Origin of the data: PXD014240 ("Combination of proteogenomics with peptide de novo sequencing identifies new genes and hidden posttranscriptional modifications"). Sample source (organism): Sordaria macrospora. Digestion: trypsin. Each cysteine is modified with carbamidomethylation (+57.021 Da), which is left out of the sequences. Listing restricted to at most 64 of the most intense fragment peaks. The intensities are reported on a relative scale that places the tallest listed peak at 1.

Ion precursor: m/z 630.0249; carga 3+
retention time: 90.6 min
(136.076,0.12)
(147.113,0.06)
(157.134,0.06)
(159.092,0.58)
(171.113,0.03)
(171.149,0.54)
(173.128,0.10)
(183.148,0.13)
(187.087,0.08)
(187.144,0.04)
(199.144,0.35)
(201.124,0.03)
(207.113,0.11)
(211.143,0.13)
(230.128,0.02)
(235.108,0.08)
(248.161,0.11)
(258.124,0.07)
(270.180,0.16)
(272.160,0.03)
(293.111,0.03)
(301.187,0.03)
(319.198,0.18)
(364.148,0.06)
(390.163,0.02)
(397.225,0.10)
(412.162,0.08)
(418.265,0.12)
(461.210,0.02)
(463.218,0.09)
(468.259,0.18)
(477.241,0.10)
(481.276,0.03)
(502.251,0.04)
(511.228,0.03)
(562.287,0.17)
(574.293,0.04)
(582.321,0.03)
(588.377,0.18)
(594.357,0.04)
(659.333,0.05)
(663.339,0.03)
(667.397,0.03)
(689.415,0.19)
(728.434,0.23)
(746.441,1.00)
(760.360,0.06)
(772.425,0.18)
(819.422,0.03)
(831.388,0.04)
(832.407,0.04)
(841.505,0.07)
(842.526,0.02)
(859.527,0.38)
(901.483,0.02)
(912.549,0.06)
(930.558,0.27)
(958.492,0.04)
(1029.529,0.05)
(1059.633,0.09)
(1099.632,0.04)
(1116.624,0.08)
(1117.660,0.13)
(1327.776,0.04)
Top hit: VVAYEPIWAIGTGLVATK
Reliability: confident, 99%
Mods: none
Chemical formula: C90H142N20O24
Calculated mass: 1887.0506 Da
Matched intensity: 84%
Bonds covered: 14 of 17
Species: Sordaria macrospora
Cleavage: one end was not made by the enzyme
Interpreted peaks: 136.076 (immonium Y) | 147.113 (y1) | 159.092 (immonium W) | 171.113 (internal-VA) | 171.149 (a2) | 183.148 (internal-PI-28) | 199.144 (b2) | 201.124 (y4-17(2+)) | 207.113 (internal-AY-28) | 211.143 (internal-PI) | 230.128 (internal-WA-28) | 235.108 (internal-AY) | 248.161 (y2) | 258.124 (internal-WA) | 270.180 (b3) | 272.160 (internal-IGT) | 293.111 (internal-YE) | 301.187 (y3-18) | 319.198 (y3) | 364.148 (internal-AYE) | 390.163 (internal-YEP) | 397.225 (internal-PIW) | 418.265 (y4) | 463.218 (internal-VAYE) | 468.259 (internal-PIWA) | 562.287 (b5) | 588.377 (y6) | 659.333 (b6) | 689.415 (y7) | 728.434 (y8-18) | 746.441 (y8) | 772.425 (b7) | 841.505 (y9-18) | 859.527 (y9) | 912.549 (y10-18) | 930.558 (y10) | 958.492 (b8) | 1029.529 (b9) | 1099.632 (y11-17) | 1116.624 (y11)